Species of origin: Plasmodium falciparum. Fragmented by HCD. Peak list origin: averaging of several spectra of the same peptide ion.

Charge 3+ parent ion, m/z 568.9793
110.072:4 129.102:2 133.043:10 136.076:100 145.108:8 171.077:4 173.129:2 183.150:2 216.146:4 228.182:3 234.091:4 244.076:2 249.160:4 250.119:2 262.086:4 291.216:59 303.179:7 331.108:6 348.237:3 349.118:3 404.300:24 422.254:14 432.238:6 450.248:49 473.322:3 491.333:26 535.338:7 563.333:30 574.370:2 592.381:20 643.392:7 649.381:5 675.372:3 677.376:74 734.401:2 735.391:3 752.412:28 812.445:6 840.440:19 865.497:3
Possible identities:
- (+144.10)-ASFINYIC(+57.02)TSLK(+144.10) (0.99)
PTMs: an iTRAQ 4-plex tag on the N-terminus, carbamidomethylation on C8 and an iTRAQ 4-plex tag on K12; Chemical formula: C72[13C]6H125N17[15N]2O21S; Monoisotopic mass: 1703.9160 Da; Intensity explained: 93%; Bond coverage: 11 of 11
Assignments: Imm-Y at 136.076; b5 at 677.376; y1 at 291.216; b3 at 450.248; b4 at 563.333; y5 at 752.412; y3 at 491.333; y2 at 404.300; y4 at 592.381; b6 at 840.440; a3 at 422.254; Imm-C(cam) at 133.043; cleaved tag at 145.108; a4 at 535.338; b2 at 303.179; internal C(+57.02)TS-H2O at 331.108; b3-H2O at 432.238; a6 at 812.445; a5 at 649.381; internal C(+57.02)T at 262.086; b1 at 216.146; internal C(+57.02)T-CO at 234.091; y6 at 865.497; internal C(+57.02)TS at 349.118; y5-NH3 at 735.391; y3-H2O at 473.322; y5-H2O at 734.401; internal C(+57.02)T-H2O at 244.076; y4-H2O at 574.370